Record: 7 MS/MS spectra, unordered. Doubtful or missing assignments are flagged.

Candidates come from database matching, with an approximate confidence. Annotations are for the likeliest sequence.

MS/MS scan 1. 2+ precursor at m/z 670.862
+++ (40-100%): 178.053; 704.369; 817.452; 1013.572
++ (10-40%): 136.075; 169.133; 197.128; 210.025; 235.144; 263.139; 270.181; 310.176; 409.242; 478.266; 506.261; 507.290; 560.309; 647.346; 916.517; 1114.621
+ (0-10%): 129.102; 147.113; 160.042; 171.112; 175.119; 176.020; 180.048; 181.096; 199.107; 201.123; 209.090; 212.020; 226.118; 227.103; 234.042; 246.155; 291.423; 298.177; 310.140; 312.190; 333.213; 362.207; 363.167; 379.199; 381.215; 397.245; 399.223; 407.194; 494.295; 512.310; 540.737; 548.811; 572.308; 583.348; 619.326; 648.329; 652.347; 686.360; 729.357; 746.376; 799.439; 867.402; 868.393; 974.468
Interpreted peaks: y2 (246.155), y6 (560.309), y7 (647.346), y8 (704.369), y9 (817.452), y10 (916.517), y11 (1013.572), y11++ (507.290), y12 (1114.621), b2 (227.103), y8-H2O (686.360), y9-H2O (799.439), y12-H2O++ (548.811), b2-H2O (209.090), b3-H2O (310.140), b4-H2O (407.194), b5-H2O (506.261), a2 (199.107), internal PV-CO (169.133), internal LG (171.112), internal PV (197.128), internal VLG (270.181), internal TPV (298.177)
Matches:
* EPTPVLGSGASVGR[Methyl] 0.60

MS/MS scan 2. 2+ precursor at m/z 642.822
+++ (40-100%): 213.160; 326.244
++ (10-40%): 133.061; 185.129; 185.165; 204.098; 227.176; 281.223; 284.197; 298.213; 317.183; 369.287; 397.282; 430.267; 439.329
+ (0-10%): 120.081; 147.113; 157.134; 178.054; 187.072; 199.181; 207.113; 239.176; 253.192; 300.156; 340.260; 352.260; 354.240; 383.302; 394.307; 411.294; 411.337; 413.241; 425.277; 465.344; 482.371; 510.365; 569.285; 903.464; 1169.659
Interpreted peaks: y1 (147.113), y8 (903.464), y10++ (569.285), a2 (207.113), immonium F (120.081)
Matches:
* FSFANHSSLFK 0.45

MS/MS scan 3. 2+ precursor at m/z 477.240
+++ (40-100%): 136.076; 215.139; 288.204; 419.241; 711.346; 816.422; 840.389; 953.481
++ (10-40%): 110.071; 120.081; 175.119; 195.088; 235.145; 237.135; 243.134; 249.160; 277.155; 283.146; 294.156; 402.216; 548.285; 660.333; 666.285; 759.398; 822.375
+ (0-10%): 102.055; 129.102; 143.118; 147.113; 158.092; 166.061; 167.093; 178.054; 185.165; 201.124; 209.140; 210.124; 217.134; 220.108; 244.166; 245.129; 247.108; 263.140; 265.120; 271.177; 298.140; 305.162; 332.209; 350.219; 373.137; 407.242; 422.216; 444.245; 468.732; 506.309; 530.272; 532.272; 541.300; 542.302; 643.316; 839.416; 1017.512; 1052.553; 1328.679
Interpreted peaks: y1 (175.119), y2 (288.204), y4 (532.272), y5 (660.333), y6 (759.398), y7 (816.422), b2 (195.088), b3 (294.156), b4 (422.216), b6 (666.285), y1-NH3 (158.092), y2-NH3 (271.177), a2 (167.093), precursor-NH3++ (468.732), precursor (953.481), internal QED (373.137), immonium E (102.055), immonium H (110.071)
Matches:
* HGVQEDLR 0.90
Modifications: none; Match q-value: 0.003; Taxon: Mus musculus

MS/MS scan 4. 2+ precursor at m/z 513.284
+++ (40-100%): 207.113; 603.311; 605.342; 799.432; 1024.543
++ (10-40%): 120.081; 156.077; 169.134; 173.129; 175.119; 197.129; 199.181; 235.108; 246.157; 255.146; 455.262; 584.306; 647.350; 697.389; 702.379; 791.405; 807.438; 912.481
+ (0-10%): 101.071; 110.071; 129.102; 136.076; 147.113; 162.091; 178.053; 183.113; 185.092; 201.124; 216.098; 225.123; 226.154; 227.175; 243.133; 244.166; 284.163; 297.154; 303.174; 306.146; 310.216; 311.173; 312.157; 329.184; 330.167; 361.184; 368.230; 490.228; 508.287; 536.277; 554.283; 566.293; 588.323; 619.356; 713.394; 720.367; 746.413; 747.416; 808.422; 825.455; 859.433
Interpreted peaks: y1 (156.077), y2 (255.146), y3 (368.230), y4 (455.262), y5 (584.306), y6 (697.389), y7 (825.455), y8 (912.481), b2 (201.124), b3 (329.184), y5-H2O (566.293), y7-H2O (807.438), y7-NH3 (808.422), b2-H2O (183.113), b3-H2O (311.173), b3-NH3 (312.157), b5-NH3 (554.283), a2 (173.129), immonium Q (101.071), immonium H (110.071)
Matches:
* ISQLESLVH 0.99
Modifications: none; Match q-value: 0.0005; Taxon: Mus musculus

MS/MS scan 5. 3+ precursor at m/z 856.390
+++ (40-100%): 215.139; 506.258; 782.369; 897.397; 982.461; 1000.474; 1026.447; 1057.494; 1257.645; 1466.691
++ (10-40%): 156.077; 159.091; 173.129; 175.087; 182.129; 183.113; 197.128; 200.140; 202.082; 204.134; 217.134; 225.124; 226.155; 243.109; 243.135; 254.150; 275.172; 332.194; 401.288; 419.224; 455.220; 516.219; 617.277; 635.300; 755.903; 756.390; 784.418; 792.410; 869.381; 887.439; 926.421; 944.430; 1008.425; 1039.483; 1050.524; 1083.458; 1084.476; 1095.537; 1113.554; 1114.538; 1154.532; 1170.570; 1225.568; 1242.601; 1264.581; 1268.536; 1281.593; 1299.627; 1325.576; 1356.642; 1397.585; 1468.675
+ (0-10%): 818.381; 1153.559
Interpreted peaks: y2 (204.134), y3 (275.172), y4 (332.194), y5 (419.224), y6 (506.258), y7 (635.300), y8 (782.369), y9 (897.397), y10 (1083.458), y12 (1268.536), y13 (1325.576), b2 (243.135), b8 (1000.474), b9 (1113.554), b10 (1242.601), b11 (1299.627), b12 (1356.642), b2-H2O (225.124), b7-H2O (869.381), b8-H2O (982.461), b9-H2O (1095.537), b10-NH3 (1225.568), b13-H2O (1466.691), a2 (215.139), internal GGQ (243.109), internal TYHN (516.219)
Matches:
* EIETYHNLLEGGQE[Carbamidomethyl]DFESSGAGK 0.40
* EIETYHNLLE[Carbamidomethyl]GGQEDFESSGAGK 0.25
* EIETYH[Carbamidomethyl]NLLEGGQEDFESSGAGK 0.05
Localization is not certain.

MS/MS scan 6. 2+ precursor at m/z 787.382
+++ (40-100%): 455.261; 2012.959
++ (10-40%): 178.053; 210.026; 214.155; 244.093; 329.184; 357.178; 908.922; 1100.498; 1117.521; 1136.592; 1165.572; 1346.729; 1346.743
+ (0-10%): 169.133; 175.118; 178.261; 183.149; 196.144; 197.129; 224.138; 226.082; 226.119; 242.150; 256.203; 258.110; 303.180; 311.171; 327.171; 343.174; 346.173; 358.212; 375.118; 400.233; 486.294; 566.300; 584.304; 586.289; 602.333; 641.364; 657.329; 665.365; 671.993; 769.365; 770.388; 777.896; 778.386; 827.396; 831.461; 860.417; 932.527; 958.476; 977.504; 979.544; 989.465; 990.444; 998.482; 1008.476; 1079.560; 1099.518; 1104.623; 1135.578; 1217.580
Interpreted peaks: y3 (358.212), y4 (455.261), y9 (1117.521), b2 (244.093), b3 (357.178), b5 (584.304), b7 (860.417), b8 (989.465), y9-H2O (1099.518), b2-H2O (226.082), b5-H2O (566.300), b9-H2O (1100.498), a3 (329.184)
Matches:
* QDLVQEFEEPPNK picked at isotope +1 0.99
Modifications: none; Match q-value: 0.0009

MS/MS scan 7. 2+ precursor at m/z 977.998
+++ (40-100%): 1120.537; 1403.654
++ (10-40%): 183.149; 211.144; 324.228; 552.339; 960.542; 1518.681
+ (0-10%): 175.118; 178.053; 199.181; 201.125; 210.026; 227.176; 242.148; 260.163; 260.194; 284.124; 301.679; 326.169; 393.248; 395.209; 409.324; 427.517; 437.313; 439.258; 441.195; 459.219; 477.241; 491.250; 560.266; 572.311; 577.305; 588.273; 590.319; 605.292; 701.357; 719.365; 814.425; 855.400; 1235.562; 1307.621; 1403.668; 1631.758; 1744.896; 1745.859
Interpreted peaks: y1 (175.118), y10 (1120.537), y11 (1235.562), y13 (1403.654), y14 (1518.681), y15 (1631.758), b2 (211.144), b3 (324.228), b4 (437.313), b5 (552.339), a2 (183.149), internal II-CO (199.181), internal II (227.176), internal DPA (284.124), internal LDP (326.169), internal ILDP (439.258)
Matches:
* PIILDPADPTNNVAEGYR 0.90
Modifications: none; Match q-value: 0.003; Taxon: Mus musculus

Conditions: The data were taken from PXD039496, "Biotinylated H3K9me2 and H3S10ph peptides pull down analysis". Taxon: Mus musculus. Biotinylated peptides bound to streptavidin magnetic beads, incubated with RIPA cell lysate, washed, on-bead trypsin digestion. The proteins were cleaved with trypsin. Instrument: Orbitrap Fusion Lumos. Fragment m/z values are singly charged equivalents where a charge could be assigned, and as recorded otherwise.